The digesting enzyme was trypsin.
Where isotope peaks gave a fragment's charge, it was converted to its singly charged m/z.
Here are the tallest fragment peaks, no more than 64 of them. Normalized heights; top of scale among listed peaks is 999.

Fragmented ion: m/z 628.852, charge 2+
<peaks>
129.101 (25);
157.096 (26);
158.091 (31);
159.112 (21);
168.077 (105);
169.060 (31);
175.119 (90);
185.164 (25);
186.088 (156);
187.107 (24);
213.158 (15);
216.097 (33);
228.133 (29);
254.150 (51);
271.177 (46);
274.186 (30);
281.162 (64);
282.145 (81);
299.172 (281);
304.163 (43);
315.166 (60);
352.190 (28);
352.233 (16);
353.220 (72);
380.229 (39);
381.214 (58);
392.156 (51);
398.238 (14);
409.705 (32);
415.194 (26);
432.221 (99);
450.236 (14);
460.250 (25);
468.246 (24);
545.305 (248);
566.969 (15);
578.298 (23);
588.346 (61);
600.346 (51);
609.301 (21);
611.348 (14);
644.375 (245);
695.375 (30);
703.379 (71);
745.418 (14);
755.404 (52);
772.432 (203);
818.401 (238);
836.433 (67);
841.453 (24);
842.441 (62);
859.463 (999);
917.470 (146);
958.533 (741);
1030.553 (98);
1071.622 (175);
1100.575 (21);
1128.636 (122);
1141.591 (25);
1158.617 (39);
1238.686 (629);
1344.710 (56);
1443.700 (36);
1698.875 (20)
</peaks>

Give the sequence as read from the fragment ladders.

The precursor has m/z 628.852 and charge 2+, which gives a neutral mass of 1255.689 Da.

With water plus a proton (19.018) as the starting point, the y ladder from the C-terminus reads:
y1 175.119: +156.101 = R
y2 304.163: +129.044 = E
y3 432.221: +128.058 = Q
y4 545.305: +113.084 = L/I
y5 644.375: +99.070 = V
y6 772.432: +128.057 = Q
y7 859.463: +87.031 = S
y8 958.533: +99.070 = V
y9 1071.622: +113.089 = L/I
y10 1128.636: +57.014 = G
Final y -> MH+: 128.06 = Q

b series, N-terminal end first, starting from the mass of a proton (1.007):
b2 186.088: +185.081 = a gap, perhaps A + N, or G + Q
b3 299.172: +113.084 = L/I
b4 398.238: +99.066 = V

Matched peptide: QGIVSQVIQER. Calculated mass: 1255.688 Da. The steps do not tell L from I, so the letters chosen there are not shown by the ladders.

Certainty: firm
Fragment assignments: a2 = 158.091; internal VS-CO = 159.112; b2-H2O = 168.077; b2-NH3 = 169.060; y1 = 175.119; internal IV-CO = 185.164; b2 = 186.088; internal VS = 187.107; internal IV = 213.158; internal SQ = 216.097; internal QV = 228.133; a3 = 271.177; b3-H2O = 281.162; b3-NH3 = 282.145; b3 = 299.172; y2 = 304.163; internal VSQ = 315.166; b4-H2O = 380.229; b4-NH3 = 381.214; b4 = 398.238; y3-NH3 = 415.194; y3 = 432.221; b5-NH3 = 468.246; y4 = 545.305; y5 = 644.375; b7-NH3 = 695.375; y6-NH3 = 755.404; y6 = 772.432; y7-H2O = 841.453; y7-NH3 = 842.441; y7 = 859.463; y8 = 958.533; y9 = 1071.622; y10 = 1128.636